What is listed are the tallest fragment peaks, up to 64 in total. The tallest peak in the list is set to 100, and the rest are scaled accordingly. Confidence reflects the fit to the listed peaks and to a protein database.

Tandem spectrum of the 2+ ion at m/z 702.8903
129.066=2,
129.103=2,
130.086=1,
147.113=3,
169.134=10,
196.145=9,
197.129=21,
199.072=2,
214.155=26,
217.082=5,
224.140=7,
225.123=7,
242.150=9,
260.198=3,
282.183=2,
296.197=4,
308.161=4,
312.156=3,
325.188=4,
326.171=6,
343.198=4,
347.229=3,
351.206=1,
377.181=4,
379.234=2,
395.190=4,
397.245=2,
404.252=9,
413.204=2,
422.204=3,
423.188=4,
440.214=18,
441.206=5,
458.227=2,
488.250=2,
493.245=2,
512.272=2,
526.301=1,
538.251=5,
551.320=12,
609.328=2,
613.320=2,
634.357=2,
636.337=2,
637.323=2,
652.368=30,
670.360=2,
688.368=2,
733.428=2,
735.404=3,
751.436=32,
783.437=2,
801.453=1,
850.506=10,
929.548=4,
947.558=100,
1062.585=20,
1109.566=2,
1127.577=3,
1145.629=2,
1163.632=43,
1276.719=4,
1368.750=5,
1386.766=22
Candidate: QLTDPVVTFGSLK - 0.99
PTMs: none; Elemental formula: C64H105N15O20; Error: +0.0 ppm; Intensity explained: 83%; Cleavages seen: 12 of 12; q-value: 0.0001; Protein: Endoplasmic reticulum resident protein 44 isoform X2 (LOC113504396, A0A7E5WP10); Position in protein: 239-251; Organism: Trichoplusia ni; Precursor neutral mass: 1403.766 Da; Stretches of unproven order: none
Assignments: 129.103 = y1-H2O+, 130.086 = y1-NH3+, 147.113 = y1+, 169.134 = internal-PV-CO, 197.129 = internal-PV, 199.072 = internal-TD-H2O, 214.155 = a2+, 217.082 = internal-TD, 224.140 = b2-H2O+, 225.123 = b2-NH3+, 242.150 = b2+, 260.198 = y2+, 296.197 = internal-PVV, 312.156 = internal-DPV, 325.188 = b3-H2O+, 326.171 = b3-NH3+, 343.198 = b3+, 347.229 = y3+, 397.245 = internal-PVVT, 404.252 = y4+, 413.204 = internal-TDPV, 440.214 = b4-H2O+, 458.227 = b4+, 538.251 = b5-NH3+, 551.320 = y5+, 634.357 = y6-H2O+, 636.337 = b6-H2O+, 637.323 = b6-NH3+, 652.368 = y6+, 733.428 = y7-H2O+, 735.404 = b7-H2O+, 751.436 = y7+, 850.506 = y8+, 929.548 = y9-H2O+, 947.558 = y9+, 1062.585 = y10+, 1127.577 = b11-H2O+, 1145.629 = y11-H2O+, 1163.632 = y11+, 1276.719 = y12+

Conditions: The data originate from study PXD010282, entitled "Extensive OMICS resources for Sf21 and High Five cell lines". Species listed for the study: Spodoptera frugiperda and Trichoplusia ni. Recorded for this sample: strain: High Five; material: cells; extract: tryptic peptides, high pH reversed-phase prefractionated; method: MaxQuant Andromeda peak list, HCD FTMS. Proteins were subjected to digestion with trypsin. The software merged each recognised isotope cluster into one peak at charge 1.